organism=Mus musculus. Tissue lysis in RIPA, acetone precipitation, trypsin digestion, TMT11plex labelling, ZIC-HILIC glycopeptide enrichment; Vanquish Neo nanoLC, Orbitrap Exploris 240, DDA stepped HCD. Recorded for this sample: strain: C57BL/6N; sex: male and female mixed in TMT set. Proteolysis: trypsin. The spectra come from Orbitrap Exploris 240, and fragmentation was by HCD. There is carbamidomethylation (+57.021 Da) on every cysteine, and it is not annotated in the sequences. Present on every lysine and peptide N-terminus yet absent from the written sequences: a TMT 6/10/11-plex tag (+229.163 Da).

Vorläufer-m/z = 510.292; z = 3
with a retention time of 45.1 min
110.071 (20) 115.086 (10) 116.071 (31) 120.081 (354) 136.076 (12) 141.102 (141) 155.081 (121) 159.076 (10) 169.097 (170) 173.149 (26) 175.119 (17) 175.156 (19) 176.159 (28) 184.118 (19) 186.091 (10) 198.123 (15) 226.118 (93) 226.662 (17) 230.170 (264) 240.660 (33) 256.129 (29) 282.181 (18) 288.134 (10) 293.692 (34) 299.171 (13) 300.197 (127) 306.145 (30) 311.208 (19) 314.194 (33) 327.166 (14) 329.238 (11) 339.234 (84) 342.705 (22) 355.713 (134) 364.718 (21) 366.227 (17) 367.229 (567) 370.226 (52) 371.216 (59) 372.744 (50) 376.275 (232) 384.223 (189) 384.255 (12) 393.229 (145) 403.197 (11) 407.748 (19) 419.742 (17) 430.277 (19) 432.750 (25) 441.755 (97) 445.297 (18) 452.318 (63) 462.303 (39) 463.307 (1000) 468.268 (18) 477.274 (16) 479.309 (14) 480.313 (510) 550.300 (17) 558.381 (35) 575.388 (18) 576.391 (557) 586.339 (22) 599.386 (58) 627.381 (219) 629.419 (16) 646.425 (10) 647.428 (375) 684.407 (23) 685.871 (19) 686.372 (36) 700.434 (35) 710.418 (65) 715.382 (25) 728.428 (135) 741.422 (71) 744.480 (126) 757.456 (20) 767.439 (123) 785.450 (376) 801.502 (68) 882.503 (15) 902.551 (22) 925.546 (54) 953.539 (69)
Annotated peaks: 175.119 y1, 230.170 tag ion, 293.692 y5^2+, 329.238 b1, 407.748 y7^2+, 430.277 y4, 550.300 b7^2+, 586.339 b3, 715.382 b4
Proposed sequence: VQEEIDRVVGR (confidence 90%)
Elemental formula: C62[13C]4H114N19[15N]O21
Share of listed intensity explained: 5%
Backbone bonds with an ion: 6 of 10
Likely also present: HLFTGPALSK [z=3] - 376.275 y1, 463.307 y2, 480.313 b2, 576.391 y3, 627.381 b3, 647.428 y4, 728.428 b4, 744.480 y5, 785.450 b5, 801.502 y6, 882.503 b6, 902.551 y7, 953.539 b7